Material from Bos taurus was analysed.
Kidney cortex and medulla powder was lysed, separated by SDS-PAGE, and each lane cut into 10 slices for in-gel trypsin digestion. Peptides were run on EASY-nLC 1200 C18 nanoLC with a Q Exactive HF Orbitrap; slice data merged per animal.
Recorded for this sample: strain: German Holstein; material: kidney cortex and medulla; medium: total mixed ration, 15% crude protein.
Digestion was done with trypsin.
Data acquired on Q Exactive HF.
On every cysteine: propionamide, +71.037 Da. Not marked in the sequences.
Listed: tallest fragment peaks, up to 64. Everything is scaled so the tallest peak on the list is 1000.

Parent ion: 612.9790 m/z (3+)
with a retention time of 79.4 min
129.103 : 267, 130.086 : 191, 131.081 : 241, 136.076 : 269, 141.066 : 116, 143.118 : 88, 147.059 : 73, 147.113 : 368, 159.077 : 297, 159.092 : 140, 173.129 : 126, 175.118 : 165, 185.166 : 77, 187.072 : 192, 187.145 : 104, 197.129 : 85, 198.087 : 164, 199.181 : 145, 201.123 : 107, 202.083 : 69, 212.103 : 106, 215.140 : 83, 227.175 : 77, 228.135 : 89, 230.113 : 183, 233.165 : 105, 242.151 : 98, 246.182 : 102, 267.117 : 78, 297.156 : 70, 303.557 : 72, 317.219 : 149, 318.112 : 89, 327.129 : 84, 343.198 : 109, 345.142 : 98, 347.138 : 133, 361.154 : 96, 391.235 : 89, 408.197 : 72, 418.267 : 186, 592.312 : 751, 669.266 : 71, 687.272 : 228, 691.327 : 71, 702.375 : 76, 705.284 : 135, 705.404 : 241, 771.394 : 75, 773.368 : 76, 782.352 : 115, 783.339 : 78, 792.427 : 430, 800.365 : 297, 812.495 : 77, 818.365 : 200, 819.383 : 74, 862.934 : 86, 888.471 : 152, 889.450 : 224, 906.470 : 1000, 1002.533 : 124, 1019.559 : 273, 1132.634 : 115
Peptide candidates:
  GTGEMTQLLNSLCTAVK - high
Precursor mass error: +1.7 ppm
Backbone bonds with an ion: 12 of 16
Order taken from the database: G1-T2, G3-E4, M5-Q7
Peak assignments:
129.103	y1-H2O
130.086	y1-NH3
131.081	a2
141.066	b2-H2O
147.113	y1
159.077	b2
187.072	int. GE
198.087	b3-H2O
199.181	int. LL-CO
201.123	y4-NH3(2+)
202.083	int. NS
212.103	int. TQ-H2O
227.175	int. LL
228.135	int. LN
230.113	int. TQ
242.151	int. QL
246.182	y2
317.219	y3
318.112	int. GEM
327.129	b4-H2O
343.198	int. TQL
345.142	b4
347.138	int. CTA
361.154	int. MTQ
418.267	y4
592.312	y5
687.272	b7-H2O
705.284	b7
705.404	y6
792.427	y7
800.365	b8-H2O
818.365	b8
888.471	y8-H2O
889.450	y8-NH3
906.470	y8
1002.533	y9-NH3
1019.559	y9
1132.634	y10